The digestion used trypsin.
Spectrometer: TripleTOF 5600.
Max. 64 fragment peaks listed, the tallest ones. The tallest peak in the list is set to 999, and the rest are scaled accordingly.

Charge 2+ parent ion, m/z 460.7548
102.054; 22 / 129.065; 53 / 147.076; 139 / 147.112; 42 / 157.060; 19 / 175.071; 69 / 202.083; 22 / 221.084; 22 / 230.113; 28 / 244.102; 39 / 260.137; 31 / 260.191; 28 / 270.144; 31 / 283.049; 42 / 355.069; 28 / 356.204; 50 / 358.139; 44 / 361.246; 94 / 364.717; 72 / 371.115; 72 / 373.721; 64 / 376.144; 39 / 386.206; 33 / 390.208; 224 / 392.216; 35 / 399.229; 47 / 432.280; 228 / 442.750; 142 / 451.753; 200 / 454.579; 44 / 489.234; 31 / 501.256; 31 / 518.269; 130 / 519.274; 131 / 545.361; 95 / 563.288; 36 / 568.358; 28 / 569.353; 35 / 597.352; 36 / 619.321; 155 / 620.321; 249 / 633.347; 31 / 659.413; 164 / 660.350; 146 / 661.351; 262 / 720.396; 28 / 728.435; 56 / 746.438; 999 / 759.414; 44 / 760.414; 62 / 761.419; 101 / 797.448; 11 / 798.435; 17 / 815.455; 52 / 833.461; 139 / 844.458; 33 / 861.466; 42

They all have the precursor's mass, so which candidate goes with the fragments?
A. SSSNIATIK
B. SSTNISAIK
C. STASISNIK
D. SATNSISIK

SSSNIATIK, choice A.

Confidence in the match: 0.99
Peak assignments: a2 = 147.076, y1 = 147.112, b2-H2O = 157.060, b2 = 175.071, int(SN) = 202.083, b4-H2O = 358.139, y3 = 361.246, y7-H2O++ = 364.717, y7++ = 373.721, b4 = 376.144, y4 = 432.280, p-H2O++ = 451.753, b5 = 489.234, y5 = 545.361, y6 = 659.413, y7-H2O = 728.435, y7 = 746.438, y8-H2O = 815.455, y8 = 833.461